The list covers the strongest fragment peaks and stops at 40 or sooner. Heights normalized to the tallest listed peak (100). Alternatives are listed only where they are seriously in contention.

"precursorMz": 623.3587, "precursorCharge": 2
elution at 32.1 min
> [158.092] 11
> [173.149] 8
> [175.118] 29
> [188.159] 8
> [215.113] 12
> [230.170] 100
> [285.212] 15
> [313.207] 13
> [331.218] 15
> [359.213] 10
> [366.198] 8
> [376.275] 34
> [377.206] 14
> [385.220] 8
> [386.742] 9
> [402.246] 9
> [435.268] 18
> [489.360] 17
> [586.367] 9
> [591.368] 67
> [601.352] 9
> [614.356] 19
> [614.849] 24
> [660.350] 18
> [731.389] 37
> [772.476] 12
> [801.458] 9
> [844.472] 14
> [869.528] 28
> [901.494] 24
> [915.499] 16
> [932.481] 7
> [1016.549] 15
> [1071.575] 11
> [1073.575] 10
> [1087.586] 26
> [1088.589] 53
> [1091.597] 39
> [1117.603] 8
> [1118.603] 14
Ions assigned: 175.118 y1+ +R; 402.246 y4+ +GLG; 586.367 y6+ +AL; 801.458 y8+ +SQ; 915.499 y9+ +N; 331.218 b1+ +(+229.16)-T; 660.350 b4+ +NSQ; 731.389 b5+ +A; 844.472 b6+ +L; 901.494 b7+ +G; 158.092 y1-NH3+; 215.113 y2-NH3+; 385.220 y4-NH3+; 614.356 prec-H2O++; 614.849 prec-NH3++; 230.170 intact tag
Rank 1: (+229.16)-TNSQALGLGR
Estimated confidence: 99%
Elemental formula: C49[13C]4H93N16[15N]O17 | Calculated mass: 1244.7040 Da | Error: -0.9 ppm | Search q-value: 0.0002 | From protein: Tissue-type plasminogen activator (Plat, P11214) | Position in protein: 252-261 | Species: Mus musculus

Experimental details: The study covers Homo sapiens and Mus musculus. Proteins were cut into peptides with trypsin. The technique used to fragment the peptides was HCD.